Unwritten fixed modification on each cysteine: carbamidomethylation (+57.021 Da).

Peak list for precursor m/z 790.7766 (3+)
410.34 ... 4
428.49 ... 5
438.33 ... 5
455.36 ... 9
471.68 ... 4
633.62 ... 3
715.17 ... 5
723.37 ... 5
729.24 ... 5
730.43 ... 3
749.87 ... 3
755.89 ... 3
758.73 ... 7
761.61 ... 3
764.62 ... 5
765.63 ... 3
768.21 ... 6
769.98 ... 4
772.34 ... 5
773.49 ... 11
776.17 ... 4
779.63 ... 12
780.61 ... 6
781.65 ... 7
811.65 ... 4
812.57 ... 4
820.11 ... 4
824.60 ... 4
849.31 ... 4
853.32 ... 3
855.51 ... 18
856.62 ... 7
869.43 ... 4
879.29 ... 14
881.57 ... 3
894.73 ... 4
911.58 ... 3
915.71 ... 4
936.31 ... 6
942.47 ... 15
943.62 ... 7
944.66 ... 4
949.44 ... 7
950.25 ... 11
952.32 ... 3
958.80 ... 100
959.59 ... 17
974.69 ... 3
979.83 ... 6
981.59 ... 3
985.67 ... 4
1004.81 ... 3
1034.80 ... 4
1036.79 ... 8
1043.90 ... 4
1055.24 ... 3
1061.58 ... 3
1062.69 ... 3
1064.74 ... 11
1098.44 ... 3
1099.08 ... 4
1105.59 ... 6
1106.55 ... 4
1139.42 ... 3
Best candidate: GLNGIPLFVQLLYSPVENIQR
Chance of being right: 0.90
Other candidates: -
Modified residues: none
Elemental formula: C110H176N28O30
Theoretical neutral mass: 2369.3107 Da
Precursor error: -1.2 ppm
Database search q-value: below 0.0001
Order not shown by the fragments: G1-I5, P6-V9, Q10-L12, P15-R21
Explained peaks: y16(2+) (958.80), y7 (855.51), y8 (942.47), b5 (455.36), y8 13C (943.62), y9 (1105.59), y9 13C (1106.55), b9 (911.58)

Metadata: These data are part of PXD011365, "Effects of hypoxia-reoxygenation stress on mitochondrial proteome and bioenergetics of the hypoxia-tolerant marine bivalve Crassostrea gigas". Species: Magallana gigas. Recorded for this sample: material: gill mitochondria; extract: phosphoprotein-enriched mitochondrial proteins. The sample was digested using trypsin. MS2 resolution: low (0.5 m/z tolerance).